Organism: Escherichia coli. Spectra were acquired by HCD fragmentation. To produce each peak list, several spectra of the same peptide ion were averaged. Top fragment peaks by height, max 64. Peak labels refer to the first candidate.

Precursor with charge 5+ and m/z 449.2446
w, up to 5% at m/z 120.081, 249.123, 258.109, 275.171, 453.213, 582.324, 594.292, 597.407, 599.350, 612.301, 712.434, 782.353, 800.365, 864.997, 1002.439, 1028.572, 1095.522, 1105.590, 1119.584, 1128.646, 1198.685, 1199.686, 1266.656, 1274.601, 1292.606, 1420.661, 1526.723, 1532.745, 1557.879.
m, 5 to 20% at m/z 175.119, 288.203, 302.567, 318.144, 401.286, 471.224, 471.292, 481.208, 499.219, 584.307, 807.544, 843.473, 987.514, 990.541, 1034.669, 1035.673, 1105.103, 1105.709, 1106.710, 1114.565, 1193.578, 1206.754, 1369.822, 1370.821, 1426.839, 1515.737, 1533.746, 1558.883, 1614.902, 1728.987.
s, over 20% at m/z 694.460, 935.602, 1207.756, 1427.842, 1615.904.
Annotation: 120.081 [immonium F]; 175.119 [y_1]; 249.123 [b_2]; 288.203 [y_2]; 318.144 [b_3-H2O]; 401.286 [y_3]; 471.224 [a_4]; 481.208 [b_4-H2O]; 499.219 [b_4]; 584.307 [a_5]; 594.292 [b_5-H2O]; 597.407 [y_5]; 612.301 [b_5]; 694.460 [y_6]; 807.544 [y_7]; 935.602 [y_8]; 1034.669 [y_9]; 1035.673 [y_9 M+1]; 1105.709 [y_10]; 1106.710 [y_10 M+1]; 1206.754 [y_11]; 1207.756 [y_11 M+1]; 1369.822 [y_12]; 1426.839 [y_13]
Potential peptides: {"FTSYIGM[Oxidation]GYTAVQLPPVILR": "99%"}
Modifications: oxidation on M7; Calculated monoisotopic mass: 2241.1868 Da; Intensity explained: 55%; From protein: Glycine dehydrogenase (decarboxylating) (gcvP, P33195); Protein positions: 81-100; Order not shown by the fragments: F1-T2, S3-Y4, G6-M7, P16-V17